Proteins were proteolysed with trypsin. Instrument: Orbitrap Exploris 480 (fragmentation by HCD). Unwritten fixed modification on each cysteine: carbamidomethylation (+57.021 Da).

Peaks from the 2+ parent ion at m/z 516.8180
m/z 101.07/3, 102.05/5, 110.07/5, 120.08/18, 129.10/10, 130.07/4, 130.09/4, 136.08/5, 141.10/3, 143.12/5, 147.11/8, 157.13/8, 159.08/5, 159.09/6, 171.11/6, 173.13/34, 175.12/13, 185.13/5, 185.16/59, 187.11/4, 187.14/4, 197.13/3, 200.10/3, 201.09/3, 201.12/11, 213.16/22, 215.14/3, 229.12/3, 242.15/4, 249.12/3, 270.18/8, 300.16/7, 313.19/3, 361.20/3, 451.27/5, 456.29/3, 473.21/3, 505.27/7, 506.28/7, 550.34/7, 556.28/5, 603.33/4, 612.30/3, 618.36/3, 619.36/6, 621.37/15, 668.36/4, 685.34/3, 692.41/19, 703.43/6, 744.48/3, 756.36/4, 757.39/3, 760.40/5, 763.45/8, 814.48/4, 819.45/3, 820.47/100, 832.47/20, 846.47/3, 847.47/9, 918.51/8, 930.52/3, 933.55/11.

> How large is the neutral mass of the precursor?
Neutral mass = 2 × (m/z − 1.00728) = 1031.621 Da.

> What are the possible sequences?
VLGAAAVYLR, probable, 90%

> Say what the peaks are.
mz,ion
136.08,immonium Y
143.12,internal-LG-CO
171.11,internal-LG
175.12,y1
185.16,a2
200.10,internal-GAA
213.16,b2
242.15,internal-LGA
270.18,b3
313.19,internal-LGAA
451.27,y3
550.34,y4
621.37,y5
692.41,y6
763.45,y7
820.47,y8
933.55,y9
Likely interfering peptide: IADLLGVSSR (2+, m/z 515.80): b2 185.13, b3 300.16, y5 505.27, y6 618.36, y8 846.47